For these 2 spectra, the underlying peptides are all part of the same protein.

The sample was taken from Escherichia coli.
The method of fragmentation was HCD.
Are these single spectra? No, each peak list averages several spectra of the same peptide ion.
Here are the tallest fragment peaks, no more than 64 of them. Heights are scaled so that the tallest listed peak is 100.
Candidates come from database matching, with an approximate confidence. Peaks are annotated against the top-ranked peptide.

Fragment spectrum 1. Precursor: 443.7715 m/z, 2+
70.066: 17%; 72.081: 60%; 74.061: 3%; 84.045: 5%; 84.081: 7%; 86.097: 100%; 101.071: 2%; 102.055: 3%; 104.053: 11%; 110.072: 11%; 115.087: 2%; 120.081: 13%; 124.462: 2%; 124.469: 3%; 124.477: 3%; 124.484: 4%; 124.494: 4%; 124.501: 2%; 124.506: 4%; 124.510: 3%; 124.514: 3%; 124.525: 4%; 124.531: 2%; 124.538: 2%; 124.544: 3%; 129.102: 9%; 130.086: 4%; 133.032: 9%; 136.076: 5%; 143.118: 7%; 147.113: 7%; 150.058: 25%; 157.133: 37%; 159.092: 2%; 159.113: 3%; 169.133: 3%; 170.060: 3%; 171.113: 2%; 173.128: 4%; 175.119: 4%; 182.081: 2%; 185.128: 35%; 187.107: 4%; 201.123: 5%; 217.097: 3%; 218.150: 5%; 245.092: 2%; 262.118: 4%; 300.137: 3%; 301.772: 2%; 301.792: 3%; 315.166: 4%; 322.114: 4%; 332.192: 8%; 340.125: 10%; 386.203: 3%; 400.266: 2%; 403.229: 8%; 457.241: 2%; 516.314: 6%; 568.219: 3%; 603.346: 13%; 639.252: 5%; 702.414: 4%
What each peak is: y1 147.11, y2 218.15, y3 332.19, y4 403.23, y5 516.31, y6 603.35, y7 702.41, b2 185.13, y1-18 129.10, y1-17 130.09, y2-17 201.12, y3-17 315.17, y4-17 386.20, a2 157.13, int AV-28 143.12, int VS-28 159.11, int AV 171.11, int VS 187.11, imm. V 72.08, imm. K-17 84.08, imm. L/I 86.10
Top hit: LAVSLANAK
Assignment confidence: 0.99
Alternative assignments: none close

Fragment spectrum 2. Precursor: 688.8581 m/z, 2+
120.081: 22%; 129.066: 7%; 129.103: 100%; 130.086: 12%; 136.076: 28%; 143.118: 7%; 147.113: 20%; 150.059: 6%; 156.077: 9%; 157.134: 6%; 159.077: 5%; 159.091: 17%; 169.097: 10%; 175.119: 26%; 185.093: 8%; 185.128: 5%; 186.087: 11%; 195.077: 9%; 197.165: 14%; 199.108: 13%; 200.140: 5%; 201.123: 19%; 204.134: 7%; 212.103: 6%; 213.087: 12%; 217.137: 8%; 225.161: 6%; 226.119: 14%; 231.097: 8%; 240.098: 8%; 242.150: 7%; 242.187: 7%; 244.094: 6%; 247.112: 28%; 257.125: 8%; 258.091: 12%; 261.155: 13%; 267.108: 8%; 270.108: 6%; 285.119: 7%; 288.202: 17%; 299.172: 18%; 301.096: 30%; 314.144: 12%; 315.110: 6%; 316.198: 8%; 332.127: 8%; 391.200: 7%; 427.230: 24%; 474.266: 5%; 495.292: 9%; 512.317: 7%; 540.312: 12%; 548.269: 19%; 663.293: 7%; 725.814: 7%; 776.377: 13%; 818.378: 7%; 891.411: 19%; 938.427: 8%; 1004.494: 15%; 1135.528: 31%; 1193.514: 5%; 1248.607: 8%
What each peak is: y1 147.11, y2 261.16, y5 548.27, y6 663.29, y7 776.38, y8 891.41, y9 1004.49, y10 1135.53, y11 1248.61, b2 242.19, y1-18 129.10, y1-17 130.09, b2-17 225.16
Top hit: KIMIDLDGTENK
Assignment confidence: 0.99
Alternative assignments: none close

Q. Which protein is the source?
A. Enolase (eno, P0A6P9).

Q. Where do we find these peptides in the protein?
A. KIMIDLDGTENK (92-103), LAVSLANAK (112-120).

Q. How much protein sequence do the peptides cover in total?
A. 21 of 432 residues; coverage 5%.